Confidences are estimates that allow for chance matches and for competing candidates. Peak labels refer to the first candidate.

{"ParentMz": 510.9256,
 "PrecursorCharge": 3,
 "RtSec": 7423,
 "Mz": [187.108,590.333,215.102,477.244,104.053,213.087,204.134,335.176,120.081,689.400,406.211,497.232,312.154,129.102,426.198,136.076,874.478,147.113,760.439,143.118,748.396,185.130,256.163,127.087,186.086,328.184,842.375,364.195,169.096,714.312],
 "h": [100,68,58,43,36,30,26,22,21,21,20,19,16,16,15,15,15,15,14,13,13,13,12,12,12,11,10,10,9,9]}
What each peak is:
* 147.11 = y1
* 204.13 = y2
* 335.18 = y3
* 406.21 = y4
* 477.24 = y5
* 590.33 = y6
* 689.40 = y7
* 760.44 = y8
* 874.48 = y9
* 215.10 = b2
* 842.38 = b8
* 129.10 = y1-H2O
* 187.11 = a2
* 185.13 = internal LA
* 186.09 = internal NA
* 213.09 = internal PD
* 256.16 = internal LAA
* 312.15 = internal PDV
* 426.20 = internal PDVN
* 497.23 = internal PDVNA
* 104.05 = immonium M
Interpretation: DVMPDVNAVLAAMGK
Probability correct: 99%
Mods: none
Monoisotopic mass: 1529.7582 Da
Error: -2.1 ppm
Share of listed intensity explained: 84%
Cleavages seen: 10 of 14
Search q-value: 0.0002
Precursor neutral mass: 1529.755 Da
Stretches of unproven order: D1-V2, M3-V6

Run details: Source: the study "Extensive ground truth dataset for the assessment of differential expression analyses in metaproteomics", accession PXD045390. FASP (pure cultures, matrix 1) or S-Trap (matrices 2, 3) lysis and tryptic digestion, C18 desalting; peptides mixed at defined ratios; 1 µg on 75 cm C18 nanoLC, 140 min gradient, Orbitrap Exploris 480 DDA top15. The protease used was trypsin. The peptide ions were fragmented by HCD; the mass spectrometer was Orbitrap Exploris 480.